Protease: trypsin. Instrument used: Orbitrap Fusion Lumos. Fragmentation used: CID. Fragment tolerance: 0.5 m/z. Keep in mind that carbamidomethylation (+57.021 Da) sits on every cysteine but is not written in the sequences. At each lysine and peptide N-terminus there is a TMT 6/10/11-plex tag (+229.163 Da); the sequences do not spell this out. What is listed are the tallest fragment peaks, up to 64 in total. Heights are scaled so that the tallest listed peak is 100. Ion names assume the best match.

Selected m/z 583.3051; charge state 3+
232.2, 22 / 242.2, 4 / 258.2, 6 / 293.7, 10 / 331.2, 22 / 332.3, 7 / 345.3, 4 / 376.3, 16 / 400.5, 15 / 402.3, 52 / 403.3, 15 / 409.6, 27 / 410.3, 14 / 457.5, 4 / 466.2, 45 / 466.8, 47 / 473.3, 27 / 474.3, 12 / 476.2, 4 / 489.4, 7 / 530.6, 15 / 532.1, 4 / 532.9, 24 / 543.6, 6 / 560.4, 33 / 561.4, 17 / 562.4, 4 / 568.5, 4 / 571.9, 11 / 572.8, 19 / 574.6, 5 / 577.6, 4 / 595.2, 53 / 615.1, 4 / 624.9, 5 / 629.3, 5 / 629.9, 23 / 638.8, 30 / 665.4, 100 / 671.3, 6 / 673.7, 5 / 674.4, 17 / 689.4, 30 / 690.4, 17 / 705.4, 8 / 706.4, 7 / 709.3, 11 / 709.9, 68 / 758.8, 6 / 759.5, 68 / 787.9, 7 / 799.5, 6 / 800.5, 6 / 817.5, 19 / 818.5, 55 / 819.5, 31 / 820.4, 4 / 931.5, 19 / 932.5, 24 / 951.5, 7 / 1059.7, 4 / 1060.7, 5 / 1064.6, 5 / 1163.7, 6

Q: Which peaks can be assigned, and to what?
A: 232.2 -> y2 | 331.2 -> y3 | 345.3 -> y7++ | 400.5 -> y8-H2O++ | 402.3 -> y4 | 403.3 -> y4 iso1 | 409.6 -> y8++ | 466.2 -> y9++ | 473.3 -> y5 | 474.3 -> y5 iso1 | 530.6 -> b6++ | 560.4 -> y6 | 595.2 -> b7++ | 638.8 -> b8++ | 689.4 -> y7 | 690.4 -> y7 iso1 | 705.4 -> b3 | 709.3 -> b10++ | 758.8 -> b11++ | 799.5 -> y8-H2O | 817.5 -> y8 | 818.5 -> b4 | 819.5 -> b4 iso1 | 931.5 -> b5 | 1059.7 -> b6

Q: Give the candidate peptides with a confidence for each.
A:
#1 WCELLQESAAVGR [confident, 99%]

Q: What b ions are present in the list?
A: b3, b4, b5, b6, b7, b8, b10 and b11.

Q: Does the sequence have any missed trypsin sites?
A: No site was missed.

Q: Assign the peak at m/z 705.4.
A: The ion b3 gives the peak at m/z 705.4; it corresponds to the first 3 residues (WCE), charge 1+.

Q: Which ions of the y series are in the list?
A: y2, y3, y4, y5, y6, y7, y8 and y9.